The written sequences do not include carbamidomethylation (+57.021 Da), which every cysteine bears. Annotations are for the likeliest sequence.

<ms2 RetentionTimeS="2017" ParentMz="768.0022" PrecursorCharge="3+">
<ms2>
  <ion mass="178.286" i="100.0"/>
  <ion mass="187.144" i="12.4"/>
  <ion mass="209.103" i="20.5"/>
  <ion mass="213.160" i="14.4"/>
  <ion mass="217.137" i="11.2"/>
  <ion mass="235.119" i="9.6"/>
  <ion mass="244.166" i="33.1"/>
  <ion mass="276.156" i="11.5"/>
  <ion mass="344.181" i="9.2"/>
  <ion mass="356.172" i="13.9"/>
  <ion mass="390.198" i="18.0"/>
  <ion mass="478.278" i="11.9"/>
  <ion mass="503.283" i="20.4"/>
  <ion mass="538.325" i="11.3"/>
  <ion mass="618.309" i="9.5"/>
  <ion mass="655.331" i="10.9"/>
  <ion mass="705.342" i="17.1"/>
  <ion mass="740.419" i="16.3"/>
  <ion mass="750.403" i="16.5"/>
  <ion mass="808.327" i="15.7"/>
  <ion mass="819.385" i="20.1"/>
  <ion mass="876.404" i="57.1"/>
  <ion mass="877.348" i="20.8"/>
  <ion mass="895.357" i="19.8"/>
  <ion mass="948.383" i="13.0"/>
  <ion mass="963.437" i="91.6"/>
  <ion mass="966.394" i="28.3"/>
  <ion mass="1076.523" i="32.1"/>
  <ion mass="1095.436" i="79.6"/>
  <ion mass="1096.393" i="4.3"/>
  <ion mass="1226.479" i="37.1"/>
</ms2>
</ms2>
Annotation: 276.156 [y2] | 390.198 [y3] | 503.283 [y4] | 618.309 [y5] | 705.342 [y6] | 819.385 [y7] | 876.404 [y8] | 963.437 [y9] | 1076.523 [y10] | 209.103 [b2] | 356.172 [b3] | 808.327 [b7] | 895.357 [b8] | 966.394 [b9] | 1095.436 [b10] | 1226.479 [b11] | 877.348 [b8-H2O] | 948.383 [b9-H2O]
Best candidate: AHFSYSDSAEMLSGNSDLNEK, almost certain
Intensity explained: 67%
Cleavages seen: 15 of 20
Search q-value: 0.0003
Source protein: Chromosome partition protein MukB (mukB, Q8XDG0)
Position in protein: 968-988
Protein's organism: Escherichia coli

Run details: Sample species: Escherichia coli. Recorded for this sample: run type: fraction series; strain: K12; material: affinity pull-down eluate from cell lysate; genotype: SPA-tagged yacL; treatment: anti-FLAG pull-down, bait YacL; extract: sulfo-SDA crosslinked tryptic peptides, peptide size exclusion fraction; fraction: SEC fraction 08. Digestion of the proteins employed trypsin. The instrument used was Orbitrap Fusion Lumos.